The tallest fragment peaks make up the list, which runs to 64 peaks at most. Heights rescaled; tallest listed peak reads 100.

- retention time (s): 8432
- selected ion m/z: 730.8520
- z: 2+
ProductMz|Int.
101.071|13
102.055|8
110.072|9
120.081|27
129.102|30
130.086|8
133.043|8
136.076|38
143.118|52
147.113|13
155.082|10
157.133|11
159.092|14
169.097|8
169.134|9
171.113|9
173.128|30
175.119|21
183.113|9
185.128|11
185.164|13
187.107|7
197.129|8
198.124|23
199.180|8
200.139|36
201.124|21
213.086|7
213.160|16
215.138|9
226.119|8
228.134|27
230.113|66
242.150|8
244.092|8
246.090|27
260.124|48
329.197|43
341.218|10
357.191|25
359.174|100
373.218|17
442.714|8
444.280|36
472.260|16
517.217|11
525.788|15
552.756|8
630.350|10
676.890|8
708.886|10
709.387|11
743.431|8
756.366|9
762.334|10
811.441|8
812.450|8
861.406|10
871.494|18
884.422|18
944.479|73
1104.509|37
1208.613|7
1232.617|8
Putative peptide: [Carbamidomethyl]-IWC[Carbamidomethyl]PGSLAEAGSR
P(correct): 25%
Next best: something unlisted (75%)
Explained peaks:
Imm-E	102.055
Imm-C(cam)	133.043
a1	143.118
Imm-W	159.092
b1	171.113
y1	175.119
a2	329.197
b2	357.191
b3	517.217
y11^2	552.756
y10	944.479
y11	1104.509

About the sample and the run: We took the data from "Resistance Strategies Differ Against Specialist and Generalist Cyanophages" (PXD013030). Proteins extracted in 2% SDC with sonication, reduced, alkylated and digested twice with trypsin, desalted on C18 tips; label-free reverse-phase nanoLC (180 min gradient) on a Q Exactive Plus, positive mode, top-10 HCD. Digestion: trypsin. Ions fragmented via HCD.